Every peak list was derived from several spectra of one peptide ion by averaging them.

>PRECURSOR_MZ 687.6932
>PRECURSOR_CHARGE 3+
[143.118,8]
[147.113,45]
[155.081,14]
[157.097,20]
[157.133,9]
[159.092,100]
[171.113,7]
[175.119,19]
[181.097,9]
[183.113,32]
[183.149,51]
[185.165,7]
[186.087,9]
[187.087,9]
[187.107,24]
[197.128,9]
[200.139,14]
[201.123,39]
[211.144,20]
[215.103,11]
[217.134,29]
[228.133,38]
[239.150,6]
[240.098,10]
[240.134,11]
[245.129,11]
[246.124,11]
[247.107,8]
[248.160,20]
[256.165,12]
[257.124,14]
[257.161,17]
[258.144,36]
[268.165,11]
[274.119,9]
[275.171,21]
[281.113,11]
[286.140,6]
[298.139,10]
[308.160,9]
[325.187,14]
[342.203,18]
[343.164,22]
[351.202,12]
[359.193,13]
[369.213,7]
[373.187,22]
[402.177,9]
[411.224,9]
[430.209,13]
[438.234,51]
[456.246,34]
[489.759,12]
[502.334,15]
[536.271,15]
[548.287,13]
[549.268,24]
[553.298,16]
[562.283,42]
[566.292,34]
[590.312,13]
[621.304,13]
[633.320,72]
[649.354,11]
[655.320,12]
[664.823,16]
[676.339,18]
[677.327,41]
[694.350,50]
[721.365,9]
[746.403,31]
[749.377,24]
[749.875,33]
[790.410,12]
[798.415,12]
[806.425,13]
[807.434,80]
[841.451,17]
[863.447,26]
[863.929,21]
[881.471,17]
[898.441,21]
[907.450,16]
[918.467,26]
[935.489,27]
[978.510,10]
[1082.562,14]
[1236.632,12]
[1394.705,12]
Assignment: LDLN[Deamidated]PIGTGPFQLQQYQK
Certainty: very high, 99%
Chemical formula: C94H145N23O29 | Theoretical neutral mass: 2060.0579 Da | Matched intensity: 36% | Cleavages seen: 12 of 17 | Taxon: Escherichia coli | Order not fixed by the main ion series: L1-L3, N4-I6, G7-T8
Fragment annotation: 807.434 [y6] | 438.234 [y3] | 694.350 [y5] | 147.113 [y1] | 677.327 [y5-NH3] | 201.123 [a2] | 258.144 [y2-NH3] | 566.292 [y4] | 935.489 [y7] | 918.467 [y7-NH3] | 549.268 [y4-NH3] | 373.187 [int. PFQ] | 275.171 [y2] | 342.203 [b3] | 257.161 [y2-H2O] | 536.271 [b5-H2O] | 1082.562 [y8] | 548.287 [y4-H2O] | 430.209 [int. GPFQ] | 590.312 [y9++] | 1394.705 [y12] | 1236.632 [y10] | 790.410 [y6-NH3] | 268.165 [int. PIG] | 649.354 [b6-H2O] | 369.213 [int. PIGT]

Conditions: Sample source (organism): Escherichia coli. Tandem mass spectra were obtained by HCD.